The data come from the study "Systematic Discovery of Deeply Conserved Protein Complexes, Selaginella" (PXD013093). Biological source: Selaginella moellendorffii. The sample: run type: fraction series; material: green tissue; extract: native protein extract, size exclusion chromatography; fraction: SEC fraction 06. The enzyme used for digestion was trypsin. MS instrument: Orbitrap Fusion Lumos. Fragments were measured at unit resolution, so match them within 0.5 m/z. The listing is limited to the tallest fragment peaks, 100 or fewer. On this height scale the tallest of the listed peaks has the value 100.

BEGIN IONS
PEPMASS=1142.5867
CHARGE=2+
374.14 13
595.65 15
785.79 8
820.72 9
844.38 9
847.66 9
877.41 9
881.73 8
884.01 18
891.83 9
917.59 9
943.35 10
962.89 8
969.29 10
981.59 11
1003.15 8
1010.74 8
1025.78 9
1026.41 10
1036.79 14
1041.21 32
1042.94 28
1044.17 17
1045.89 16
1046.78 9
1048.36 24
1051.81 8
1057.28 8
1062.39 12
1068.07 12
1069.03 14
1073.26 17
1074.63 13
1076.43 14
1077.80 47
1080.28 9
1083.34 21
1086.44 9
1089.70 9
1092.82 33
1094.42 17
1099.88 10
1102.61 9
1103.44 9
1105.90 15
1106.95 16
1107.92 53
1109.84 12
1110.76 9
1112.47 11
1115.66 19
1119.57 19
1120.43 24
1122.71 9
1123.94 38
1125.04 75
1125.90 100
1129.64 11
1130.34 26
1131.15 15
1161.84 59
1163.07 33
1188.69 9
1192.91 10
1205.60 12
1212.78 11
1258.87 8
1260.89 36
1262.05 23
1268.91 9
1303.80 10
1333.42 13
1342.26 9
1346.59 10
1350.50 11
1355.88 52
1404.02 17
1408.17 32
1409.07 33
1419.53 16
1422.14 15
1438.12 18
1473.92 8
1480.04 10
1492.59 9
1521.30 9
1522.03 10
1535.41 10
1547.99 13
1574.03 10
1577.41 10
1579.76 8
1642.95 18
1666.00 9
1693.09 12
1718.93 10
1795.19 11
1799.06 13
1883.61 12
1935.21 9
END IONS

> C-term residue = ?
K, that is, lysine.

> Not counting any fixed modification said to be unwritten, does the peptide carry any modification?
No, nothing to report.

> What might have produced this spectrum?
- VFTDELTAFVSNIDLELTEK | firm, 99%

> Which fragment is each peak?
- 847.66: y7
- 969.29: y17++
- 1074.63: y9
- 1105.90: b10-H2O
- 1123.94: b10
- 1161.84: y10
- 1192.91: b11-H2O
- 1260.89: y11
- 1262.05: y11 13C
- 1408.17: y12
- 1409.07: y12 13C
- 1438.12: b13
- 1666.00: b15
- 1693.09: y15
- 1795.19: b16

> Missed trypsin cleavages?
The peptide contains none.

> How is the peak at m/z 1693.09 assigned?
Ion y15 is the peak at m/z 1693.09: the last 15 residues (LTAFVSNIDLELTEK), charge 1+.

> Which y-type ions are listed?
y7, y9, y10, y11, y12, y15 and y17.